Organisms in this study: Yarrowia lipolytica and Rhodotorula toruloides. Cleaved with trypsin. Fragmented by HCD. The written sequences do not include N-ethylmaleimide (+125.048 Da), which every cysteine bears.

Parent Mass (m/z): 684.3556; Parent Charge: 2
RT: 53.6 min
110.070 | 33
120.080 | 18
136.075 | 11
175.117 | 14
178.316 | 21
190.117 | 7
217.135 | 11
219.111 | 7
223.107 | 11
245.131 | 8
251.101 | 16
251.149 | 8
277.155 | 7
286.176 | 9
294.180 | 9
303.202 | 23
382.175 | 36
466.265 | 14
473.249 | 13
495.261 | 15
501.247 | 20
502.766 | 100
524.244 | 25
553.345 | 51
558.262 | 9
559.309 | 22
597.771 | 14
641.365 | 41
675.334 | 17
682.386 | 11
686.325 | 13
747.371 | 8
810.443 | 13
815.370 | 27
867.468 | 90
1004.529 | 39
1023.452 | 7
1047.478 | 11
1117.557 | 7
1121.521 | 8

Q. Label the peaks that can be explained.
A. 110.070 immonium H; 136.075 immonium Y; 175.117 y1; 223.107 a2; 251.101 b2; 251.149 int(IH); 277.155 int(YI); 473.249 a4; 501.247 b4; 502.766 y9 2+; 553.345 y5; 558.262 b5; 559.309 y10 2+; 682.386 y6; 686.325 b6; 810.443 y7; 815.370 b7; 867.468 y8; 1004.529 y9

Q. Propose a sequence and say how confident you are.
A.
  SYIHGQEPPLAR - confident

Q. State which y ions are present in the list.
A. y1, y5, y6, y7, y8, y9 and y10.

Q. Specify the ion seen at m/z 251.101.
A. The m/z 251.101 peak is b2, meaning the first 2 residues (SY), charge 1+.

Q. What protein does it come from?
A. FGENESH: predicted gene_1.535 protein (FGENESH: predicted gene_1.535, A0A0K3C4U7, Rhodotorula toruloides), residues 143 to 154 (other genes whose proteins hold it: 1).

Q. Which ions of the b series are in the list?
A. b2, b4, b5, b6 and b7.